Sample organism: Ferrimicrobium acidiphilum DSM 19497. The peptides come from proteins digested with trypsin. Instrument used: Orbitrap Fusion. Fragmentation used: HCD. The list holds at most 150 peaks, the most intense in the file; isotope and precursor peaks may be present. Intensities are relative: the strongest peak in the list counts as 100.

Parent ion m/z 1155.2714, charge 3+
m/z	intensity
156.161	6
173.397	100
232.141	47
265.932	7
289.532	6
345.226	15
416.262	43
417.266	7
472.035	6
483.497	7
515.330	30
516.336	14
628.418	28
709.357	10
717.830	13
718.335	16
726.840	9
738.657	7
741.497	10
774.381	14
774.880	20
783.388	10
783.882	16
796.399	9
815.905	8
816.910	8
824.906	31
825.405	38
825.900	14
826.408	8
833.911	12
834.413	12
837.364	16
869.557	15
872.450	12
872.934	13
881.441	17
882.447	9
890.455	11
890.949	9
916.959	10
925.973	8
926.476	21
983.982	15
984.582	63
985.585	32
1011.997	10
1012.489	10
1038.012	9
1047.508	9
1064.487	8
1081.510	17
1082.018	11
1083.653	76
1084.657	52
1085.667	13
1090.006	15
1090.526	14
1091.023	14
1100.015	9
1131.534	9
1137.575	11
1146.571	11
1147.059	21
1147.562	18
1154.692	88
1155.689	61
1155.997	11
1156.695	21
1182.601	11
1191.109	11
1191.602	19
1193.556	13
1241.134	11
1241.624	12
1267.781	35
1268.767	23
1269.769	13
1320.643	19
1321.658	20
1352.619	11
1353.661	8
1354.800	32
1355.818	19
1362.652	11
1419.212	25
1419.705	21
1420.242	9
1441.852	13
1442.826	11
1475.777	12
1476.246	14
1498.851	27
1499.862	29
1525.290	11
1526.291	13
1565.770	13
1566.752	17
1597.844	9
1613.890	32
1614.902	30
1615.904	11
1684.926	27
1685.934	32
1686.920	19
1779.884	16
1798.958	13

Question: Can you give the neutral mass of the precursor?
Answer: Evaluating 3 × (m/z − 1.00728) gives 3462.792 Da.

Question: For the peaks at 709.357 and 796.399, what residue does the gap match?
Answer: The observed gap, 87.042, agrees with the residue mass of serine (S), 87.032.

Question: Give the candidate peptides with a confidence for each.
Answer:
  TGVGVTGHSPNGEGTTLTLADGSSLAVDQIIVAIGR (confidence 99%)

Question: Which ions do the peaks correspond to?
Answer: 232.141 is y(2) | 345.226 is y(3) | 416.262 is y(4) | 417.266 is y(4)+i | 515.330 is y(5) | 516.336 is y(5)+i | 628.418 is y(6) | 709.357 is b(8) | 717.830 is b(16)-H2O(2+) | 718.335 is b(16)-NH3(2+) | 726.840 is b(16)(2+) | 741.497 is y(7) | 774.381 is b(17)-H2O(2+) | 774.880 is b(17)-NH3(2+) | 783.388 is b(17)(2+) | 796.399 is b(9) | 824.906 is b(18)-H2O(2+) | 825.405 is b(18)-NH3(2+) | 825.900 is b(18)-NH3(2+)+i | 826.408 is b(18)-NH3(2+)+2i | 833.911 is b(18)(2+) | 834.413 is b(18)(2+)+i | 869.557 is y(8) | 881.441 is b(19)-H2O(2+) | 890.455 is b(19)(2+) | 890.949 is b(19)(2+)+i | 916.959 is b(20)-H2O(2+) | 925.973 is b(20)(2+) | 984.582 is y(9) | 985.585 is y(9)+i | 1011.997 is b(22)(2+) | 1047.508 is b(12)-NH3 | 1083.653 is y(10) | 1084.657 is y(10)+i | 1085.667 is y(10)+2i | 1090.006 is b(24)-H2O(2+) | 1090.526 is b(24)-NH3(2+) | 1091.023 is b(24)-NH3(2+)+i | 1146.571 is b(25)-H2O(2+) | 1147.059 is b(25)-NH3(2+) | 1147.562 is b(25)-NH3(2+)+i | 1193.556 is b(13) | 1267.781 is y(12) | 1353.661 is b(29)-NH3(2+) | 1354.800 is y(13) | 1441.852 is y(14) | 1498.851 is y(15) | 1499.862 is y(15)+i | 1565.770 is b(17) | 1613.890 is y(16) | 1614.902 is y(16)+i | 1615.904 is y(16)+2i | 1684.926 is y(17) | 1685.934 is y(17)+i | 1779.884 is b(19)

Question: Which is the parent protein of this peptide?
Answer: Dihydrolipoyl dehydrogenase (lpdG, A0A0D8FY79), residues 232 to 267.

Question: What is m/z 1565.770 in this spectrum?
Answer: The ion b(17) accounts for m/z 1565.770: the first 17 residues (TGVGVTGHSPNGEGTTL), charge 1+.

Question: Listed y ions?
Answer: y2, y3, y4, y5, y6, y7, y8, y9, y10, y12, y13, y14, y15, y16 and y17.

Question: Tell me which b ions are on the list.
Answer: b8, b9, b13, b16, b17, b18, b19, b20 and b22.